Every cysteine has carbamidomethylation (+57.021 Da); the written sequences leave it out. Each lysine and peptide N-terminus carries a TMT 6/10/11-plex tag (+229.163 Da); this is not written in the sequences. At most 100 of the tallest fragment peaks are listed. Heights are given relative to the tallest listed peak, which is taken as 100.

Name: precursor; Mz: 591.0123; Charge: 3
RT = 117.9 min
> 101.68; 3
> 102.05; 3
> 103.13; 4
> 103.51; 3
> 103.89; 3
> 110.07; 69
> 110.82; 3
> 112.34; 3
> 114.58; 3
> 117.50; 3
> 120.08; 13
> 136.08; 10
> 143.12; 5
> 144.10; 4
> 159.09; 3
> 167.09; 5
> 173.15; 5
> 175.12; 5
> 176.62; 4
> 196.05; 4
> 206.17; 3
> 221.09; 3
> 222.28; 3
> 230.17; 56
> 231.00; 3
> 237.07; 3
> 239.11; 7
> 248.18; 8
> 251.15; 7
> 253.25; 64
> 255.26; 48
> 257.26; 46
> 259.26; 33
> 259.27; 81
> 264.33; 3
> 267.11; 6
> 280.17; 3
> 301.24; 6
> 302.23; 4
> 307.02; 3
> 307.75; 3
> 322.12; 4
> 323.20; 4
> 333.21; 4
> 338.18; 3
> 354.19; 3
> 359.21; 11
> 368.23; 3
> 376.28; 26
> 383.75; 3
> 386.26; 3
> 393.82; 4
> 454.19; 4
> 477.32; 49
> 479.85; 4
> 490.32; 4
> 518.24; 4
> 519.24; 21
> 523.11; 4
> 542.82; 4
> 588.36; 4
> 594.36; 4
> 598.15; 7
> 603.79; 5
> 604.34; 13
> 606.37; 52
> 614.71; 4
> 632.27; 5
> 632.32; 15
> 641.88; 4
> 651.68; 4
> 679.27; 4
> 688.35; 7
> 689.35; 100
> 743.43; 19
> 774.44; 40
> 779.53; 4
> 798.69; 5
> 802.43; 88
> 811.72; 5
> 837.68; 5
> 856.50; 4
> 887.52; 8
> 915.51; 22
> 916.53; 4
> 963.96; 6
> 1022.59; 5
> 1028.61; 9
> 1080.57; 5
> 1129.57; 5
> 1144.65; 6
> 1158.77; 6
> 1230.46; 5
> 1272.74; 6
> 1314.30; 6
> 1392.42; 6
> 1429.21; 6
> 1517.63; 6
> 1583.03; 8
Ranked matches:
- ECLGLLLHETK (confidence 99%)
Modified residues: only the fixed ones
Explained intensity: 51%
Backbone bonds with an ion: 10 of 10
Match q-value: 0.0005
Matched peaks: 102.05 (immonium E) | 110.07 (immonium H) | 230.17 (tag ion) | 239.11 (internal HE-CO) | 251.15 (internal LH) | 267.11 (internal HE) | 359.21 (b1) | 376.28 (y1) | 477.32 (y2) | 519.24 (b2) | 588.36 (y3-H2O) | 604.34 (a3) | 606.37 (y3) | 632.32 (b3) | 689.35 (b4) | 743.43 (y4) | 774.44 (a5) | 802.43 (b5) | 856.50 (y5) | 887.52 (a6) | 915.51 (b6) | 1028.61 (b7)

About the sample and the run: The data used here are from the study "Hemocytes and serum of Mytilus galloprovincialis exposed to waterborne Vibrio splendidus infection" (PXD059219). The sample derives from Mytilus galloprovincialis. Recorded for this sample: run type: fraction series; material: hemocytes; tmt mix: 5 control and 5 Vibrio splendidus infected pools; fraction: high pH fraction 6. Proteolytic enzyme: trypsin. The experiment used LTQ Orbitrap Elite as its mass spectrometer.